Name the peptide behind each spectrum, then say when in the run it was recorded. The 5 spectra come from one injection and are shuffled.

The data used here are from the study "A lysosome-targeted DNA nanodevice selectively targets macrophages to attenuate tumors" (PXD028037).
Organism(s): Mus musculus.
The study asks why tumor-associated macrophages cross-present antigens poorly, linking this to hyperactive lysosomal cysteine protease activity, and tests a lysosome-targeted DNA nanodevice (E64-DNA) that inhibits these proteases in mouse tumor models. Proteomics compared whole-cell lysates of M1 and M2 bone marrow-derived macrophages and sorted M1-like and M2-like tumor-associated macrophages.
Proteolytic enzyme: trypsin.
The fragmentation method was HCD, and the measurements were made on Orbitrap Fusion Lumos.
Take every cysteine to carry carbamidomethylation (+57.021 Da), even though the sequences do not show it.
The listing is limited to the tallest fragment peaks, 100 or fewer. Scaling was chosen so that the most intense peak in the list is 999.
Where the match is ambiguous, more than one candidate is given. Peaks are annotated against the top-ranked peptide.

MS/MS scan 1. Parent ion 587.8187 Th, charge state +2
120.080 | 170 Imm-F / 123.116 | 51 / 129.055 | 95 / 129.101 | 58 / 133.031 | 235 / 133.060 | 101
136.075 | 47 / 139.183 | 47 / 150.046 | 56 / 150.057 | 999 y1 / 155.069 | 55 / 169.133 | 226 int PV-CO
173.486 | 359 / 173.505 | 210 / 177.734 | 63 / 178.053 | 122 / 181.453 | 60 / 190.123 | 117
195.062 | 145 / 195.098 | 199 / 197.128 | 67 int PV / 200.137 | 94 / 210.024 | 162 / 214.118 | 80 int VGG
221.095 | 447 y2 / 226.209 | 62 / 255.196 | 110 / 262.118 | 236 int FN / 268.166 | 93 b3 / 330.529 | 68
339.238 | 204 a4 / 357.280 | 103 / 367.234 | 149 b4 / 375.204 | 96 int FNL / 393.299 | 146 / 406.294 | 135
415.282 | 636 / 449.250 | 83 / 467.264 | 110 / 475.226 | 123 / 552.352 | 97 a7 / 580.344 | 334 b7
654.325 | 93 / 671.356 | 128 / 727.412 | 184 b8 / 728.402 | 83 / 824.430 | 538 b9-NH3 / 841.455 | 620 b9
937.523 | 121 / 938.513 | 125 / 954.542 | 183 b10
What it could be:
  LGPVGGVFNLAM	0.99
Recorded at 176.9 min

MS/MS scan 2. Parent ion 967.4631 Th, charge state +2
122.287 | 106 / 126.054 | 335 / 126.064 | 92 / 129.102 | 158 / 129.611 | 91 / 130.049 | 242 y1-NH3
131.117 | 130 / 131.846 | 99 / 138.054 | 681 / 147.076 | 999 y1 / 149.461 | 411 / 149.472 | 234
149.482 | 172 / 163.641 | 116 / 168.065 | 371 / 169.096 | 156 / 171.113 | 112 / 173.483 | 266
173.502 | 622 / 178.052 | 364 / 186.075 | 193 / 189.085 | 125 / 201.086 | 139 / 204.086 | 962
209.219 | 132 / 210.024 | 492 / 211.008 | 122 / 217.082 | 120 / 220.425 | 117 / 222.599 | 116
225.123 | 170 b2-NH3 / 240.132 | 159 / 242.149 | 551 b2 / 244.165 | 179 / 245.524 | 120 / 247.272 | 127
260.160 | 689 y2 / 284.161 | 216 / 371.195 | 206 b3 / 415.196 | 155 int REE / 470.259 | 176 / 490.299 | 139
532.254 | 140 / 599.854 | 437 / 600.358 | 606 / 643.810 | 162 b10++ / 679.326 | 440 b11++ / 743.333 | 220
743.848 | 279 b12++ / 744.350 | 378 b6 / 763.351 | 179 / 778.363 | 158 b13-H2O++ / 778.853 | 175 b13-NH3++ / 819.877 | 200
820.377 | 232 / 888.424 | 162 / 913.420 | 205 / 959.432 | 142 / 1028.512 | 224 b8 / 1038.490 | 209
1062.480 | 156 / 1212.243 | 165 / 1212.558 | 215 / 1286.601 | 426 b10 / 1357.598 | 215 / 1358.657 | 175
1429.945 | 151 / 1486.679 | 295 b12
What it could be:
  LQEEMLQREEAESTLQ	0.99
Recorded at 87.5 min

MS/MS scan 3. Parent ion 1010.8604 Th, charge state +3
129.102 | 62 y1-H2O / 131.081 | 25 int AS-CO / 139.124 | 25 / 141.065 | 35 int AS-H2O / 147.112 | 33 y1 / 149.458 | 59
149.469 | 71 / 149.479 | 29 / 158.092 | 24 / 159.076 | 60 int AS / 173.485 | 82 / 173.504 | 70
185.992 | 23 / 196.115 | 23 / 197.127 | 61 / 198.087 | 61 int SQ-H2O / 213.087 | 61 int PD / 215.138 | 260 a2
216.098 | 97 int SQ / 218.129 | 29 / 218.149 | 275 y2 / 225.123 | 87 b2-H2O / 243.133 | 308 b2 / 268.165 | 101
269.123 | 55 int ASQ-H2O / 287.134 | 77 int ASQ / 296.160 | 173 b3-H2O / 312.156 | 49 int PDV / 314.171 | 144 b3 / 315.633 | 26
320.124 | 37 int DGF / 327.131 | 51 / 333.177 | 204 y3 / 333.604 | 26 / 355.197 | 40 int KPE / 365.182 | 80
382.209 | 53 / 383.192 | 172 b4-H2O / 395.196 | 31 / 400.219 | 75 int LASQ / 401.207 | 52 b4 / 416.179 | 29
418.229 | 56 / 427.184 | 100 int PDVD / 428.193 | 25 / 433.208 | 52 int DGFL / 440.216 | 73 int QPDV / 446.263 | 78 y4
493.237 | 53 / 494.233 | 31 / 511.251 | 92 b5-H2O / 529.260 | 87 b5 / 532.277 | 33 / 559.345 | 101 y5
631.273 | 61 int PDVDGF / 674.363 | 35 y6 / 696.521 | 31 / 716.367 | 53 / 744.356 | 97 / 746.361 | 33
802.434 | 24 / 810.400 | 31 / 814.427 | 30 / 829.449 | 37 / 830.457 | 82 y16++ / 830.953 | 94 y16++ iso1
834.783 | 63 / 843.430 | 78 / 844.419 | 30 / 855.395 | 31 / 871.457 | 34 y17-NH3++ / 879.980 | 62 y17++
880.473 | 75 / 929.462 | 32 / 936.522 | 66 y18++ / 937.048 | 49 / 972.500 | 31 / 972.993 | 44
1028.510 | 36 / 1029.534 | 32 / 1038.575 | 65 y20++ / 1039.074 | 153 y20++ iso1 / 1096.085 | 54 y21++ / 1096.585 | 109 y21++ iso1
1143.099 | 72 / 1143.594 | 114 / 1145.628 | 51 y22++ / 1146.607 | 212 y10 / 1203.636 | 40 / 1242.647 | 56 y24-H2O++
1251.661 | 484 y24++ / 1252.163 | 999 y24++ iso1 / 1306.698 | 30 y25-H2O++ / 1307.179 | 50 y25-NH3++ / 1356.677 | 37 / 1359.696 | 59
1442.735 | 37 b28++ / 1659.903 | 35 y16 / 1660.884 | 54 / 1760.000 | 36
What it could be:
  ELASQPDVDGFLVGGASLKPEFVDIIN(deam)AK	0.99
Recorded at 171.7 min

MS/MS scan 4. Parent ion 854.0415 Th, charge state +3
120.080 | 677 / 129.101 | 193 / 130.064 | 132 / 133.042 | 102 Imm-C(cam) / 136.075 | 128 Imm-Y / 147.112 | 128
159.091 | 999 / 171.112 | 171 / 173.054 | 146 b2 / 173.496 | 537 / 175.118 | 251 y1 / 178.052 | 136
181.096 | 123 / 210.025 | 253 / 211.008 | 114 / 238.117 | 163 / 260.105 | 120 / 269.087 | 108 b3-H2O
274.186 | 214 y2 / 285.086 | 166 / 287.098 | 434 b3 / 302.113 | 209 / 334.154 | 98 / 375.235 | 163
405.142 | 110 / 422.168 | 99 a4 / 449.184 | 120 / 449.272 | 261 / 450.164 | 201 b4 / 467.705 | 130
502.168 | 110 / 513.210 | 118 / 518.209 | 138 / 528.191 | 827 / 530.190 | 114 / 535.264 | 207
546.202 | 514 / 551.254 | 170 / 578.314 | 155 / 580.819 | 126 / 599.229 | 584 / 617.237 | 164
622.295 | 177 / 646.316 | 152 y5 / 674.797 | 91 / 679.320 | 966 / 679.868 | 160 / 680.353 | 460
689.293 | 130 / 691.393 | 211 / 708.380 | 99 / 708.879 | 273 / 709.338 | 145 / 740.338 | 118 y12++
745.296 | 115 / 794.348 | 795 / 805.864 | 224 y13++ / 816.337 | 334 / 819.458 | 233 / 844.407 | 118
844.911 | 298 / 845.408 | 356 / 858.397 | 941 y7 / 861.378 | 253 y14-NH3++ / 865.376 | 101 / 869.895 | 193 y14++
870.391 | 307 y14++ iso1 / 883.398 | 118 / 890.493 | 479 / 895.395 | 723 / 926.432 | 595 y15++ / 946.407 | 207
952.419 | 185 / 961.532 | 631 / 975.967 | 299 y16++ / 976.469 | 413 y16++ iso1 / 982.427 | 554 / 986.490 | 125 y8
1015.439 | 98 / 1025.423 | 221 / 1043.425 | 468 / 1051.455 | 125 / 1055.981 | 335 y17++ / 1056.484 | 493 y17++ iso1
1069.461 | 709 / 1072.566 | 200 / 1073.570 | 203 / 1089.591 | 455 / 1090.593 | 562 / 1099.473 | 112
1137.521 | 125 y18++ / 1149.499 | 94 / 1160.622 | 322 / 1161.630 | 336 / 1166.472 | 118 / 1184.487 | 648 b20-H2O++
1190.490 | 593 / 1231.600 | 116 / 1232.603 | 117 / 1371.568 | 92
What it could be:
  N(deam)GNYCVLQMDQSYKPDENEVR	0.95
Recorded at 98.0 min

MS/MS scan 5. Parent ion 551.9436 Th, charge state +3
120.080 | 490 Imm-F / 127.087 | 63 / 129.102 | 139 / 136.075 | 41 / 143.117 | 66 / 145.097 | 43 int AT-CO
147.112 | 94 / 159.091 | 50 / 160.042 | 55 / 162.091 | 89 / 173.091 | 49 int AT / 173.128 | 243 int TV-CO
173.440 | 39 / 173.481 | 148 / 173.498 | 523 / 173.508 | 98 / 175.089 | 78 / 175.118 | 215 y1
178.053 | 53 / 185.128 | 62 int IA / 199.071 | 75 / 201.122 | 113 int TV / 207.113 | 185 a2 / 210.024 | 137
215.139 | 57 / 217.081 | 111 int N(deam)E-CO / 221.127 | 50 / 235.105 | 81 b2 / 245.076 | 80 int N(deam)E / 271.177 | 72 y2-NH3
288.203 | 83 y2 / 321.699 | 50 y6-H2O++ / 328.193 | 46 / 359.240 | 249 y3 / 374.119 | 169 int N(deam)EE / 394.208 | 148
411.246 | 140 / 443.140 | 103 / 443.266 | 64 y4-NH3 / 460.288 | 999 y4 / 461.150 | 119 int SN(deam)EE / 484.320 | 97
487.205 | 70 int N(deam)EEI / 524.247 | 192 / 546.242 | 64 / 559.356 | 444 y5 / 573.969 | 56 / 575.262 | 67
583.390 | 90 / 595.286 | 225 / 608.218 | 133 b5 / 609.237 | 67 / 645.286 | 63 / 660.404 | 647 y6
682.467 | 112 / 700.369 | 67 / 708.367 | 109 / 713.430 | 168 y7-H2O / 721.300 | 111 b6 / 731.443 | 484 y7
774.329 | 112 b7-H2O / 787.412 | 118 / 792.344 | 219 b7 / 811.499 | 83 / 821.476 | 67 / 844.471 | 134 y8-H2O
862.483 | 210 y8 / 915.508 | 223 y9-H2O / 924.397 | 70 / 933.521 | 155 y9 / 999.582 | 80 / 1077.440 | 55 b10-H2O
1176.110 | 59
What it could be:
  FSN(deam)EEIAMATVTALR	0.95
Recorded at 149.9 min